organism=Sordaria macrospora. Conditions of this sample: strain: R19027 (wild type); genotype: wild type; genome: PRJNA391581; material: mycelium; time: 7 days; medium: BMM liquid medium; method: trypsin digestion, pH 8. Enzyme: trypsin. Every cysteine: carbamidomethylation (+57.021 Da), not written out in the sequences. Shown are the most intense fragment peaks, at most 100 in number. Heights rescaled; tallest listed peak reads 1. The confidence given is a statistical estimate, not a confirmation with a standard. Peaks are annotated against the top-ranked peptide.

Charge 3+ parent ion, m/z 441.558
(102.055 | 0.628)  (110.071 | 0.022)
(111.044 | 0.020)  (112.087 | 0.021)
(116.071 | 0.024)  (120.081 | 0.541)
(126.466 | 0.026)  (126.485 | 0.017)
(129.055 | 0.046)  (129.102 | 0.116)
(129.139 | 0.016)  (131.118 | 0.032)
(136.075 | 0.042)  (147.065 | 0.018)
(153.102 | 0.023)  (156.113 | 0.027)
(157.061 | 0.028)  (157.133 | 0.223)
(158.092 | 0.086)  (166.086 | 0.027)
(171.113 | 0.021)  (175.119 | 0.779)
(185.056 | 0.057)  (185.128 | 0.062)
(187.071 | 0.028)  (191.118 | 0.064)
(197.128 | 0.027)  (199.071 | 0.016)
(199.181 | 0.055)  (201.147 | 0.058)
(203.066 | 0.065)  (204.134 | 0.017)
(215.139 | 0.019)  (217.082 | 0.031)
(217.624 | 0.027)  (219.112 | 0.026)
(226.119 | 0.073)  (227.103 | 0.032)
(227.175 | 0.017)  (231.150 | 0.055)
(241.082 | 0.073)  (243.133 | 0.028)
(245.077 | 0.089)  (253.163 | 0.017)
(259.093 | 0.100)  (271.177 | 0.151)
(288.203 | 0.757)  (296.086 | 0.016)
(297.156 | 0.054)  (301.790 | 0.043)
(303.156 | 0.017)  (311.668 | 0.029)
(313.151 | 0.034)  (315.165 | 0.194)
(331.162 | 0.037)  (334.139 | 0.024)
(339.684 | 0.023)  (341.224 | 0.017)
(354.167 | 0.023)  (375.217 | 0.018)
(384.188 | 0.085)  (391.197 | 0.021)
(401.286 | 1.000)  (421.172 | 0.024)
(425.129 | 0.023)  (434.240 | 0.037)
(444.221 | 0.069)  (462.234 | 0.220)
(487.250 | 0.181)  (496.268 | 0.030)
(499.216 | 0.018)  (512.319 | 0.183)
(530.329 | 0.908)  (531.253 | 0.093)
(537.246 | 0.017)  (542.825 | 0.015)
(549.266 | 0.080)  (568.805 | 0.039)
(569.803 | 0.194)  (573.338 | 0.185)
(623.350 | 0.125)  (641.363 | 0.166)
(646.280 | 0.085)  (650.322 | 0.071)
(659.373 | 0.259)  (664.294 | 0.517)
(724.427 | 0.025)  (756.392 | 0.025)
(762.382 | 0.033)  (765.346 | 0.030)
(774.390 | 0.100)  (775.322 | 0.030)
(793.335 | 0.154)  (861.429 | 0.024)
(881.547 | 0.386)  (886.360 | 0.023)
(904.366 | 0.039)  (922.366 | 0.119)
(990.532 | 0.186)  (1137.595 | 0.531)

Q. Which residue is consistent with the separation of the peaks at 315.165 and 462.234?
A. The observed gap, 147.069, agrees with the residue mass of phenylalanine (F), 147.068.

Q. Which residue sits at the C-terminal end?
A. Arginine (R)

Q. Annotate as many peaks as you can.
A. imm(E) = 102.06 | imm(R-NH3) = 112.09 | imm(F) = 120.08 | y1-NH3 = 158.09 | y1 = 175.12 | int SD-H2O = 185.06 | int DA = 187.07 | int AF-CO = 191.12 | int II-CO = 199.18 | y3 2+ = 201.15 | int SD = 203.07 | int EI-CO = 215.14 | int DE-CO = 217.08 | int AF = 219.11 | b2-H2O = 226.12 | b2-NH3 = 227.10 | int II = 227.18 | int EE-H2O = 241.08 | int EI = 243.13 | int DE = 245.08 | int EE = 259.09 | y2-NH3 = 271.18 | y2 = 288.20 | b3-H2O = 297.16 | b3 = 315.17 | int DAF = 334.14 | y3 = 401.29 | int DAFS = 421.17 | a4 = 434.24 | b4-H2O = 444.22 | b4 = 462.23 | y4-H2O = 512.32 | y4 = 530.33 | b5-H2O = 531.25 | b5 = 549.27 | y5-H2O = 641.36 | b6-H2O = 646.28 | y5 = 659.37 | b6 = 664.29 | y6-H2O = 756.39 | b7-H2O = 775.32 | b7 = 793.34 | y7 = 861.43 | b8-H2O = 904.37

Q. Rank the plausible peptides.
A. KDAFSDEEIIR
P(correct): 0.99
Alternatives: none

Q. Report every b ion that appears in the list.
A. b3, b4, b5, b6 and b7.

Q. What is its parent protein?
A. HMA domain-containing protein (SMACR_08246, A0A8S8ZQ87), residues 55 to 65.

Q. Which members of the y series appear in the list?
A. y1, y2, y3, y4, y5 and y7.